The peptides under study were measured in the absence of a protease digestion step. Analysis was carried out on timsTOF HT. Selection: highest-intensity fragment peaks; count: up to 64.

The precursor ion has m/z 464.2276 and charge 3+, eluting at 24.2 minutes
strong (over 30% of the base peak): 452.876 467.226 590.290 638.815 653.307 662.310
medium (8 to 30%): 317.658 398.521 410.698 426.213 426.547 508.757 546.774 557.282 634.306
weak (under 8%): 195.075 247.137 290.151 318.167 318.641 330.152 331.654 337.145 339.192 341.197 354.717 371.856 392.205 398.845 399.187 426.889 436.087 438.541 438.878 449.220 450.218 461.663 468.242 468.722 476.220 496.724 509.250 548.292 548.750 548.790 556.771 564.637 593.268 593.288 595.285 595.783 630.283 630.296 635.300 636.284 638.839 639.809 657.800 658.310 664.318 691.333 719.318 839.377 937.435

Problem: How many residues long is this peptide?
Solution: Residue count: 10.

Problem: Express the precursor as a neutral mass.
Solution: 1389.661 Da [(m/z − 1.00728) × 3].

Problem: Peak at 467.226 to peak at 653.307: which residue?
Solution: Peak-to-peak difference 186.081; matches tryptophan (W), residue mass 186.079.

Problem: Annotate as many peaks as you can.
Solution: y8++ = 590.290, y4 = 653.307, y3 = 467.226, y9++ = 638.815, y9+++ M+1 = 426.547, y9+++ = 426.213, y7++ = 546.774, y4-NH3++ = 318.641, y4-H2O = 635.300, b2-NH3 = 195.075, y4-NH3 = 636.284, y6++ = 468.722, int WWER = 658.310, y3-H2O = 449.220

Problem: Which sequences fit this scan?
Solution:
- NPSRPWWERY 99%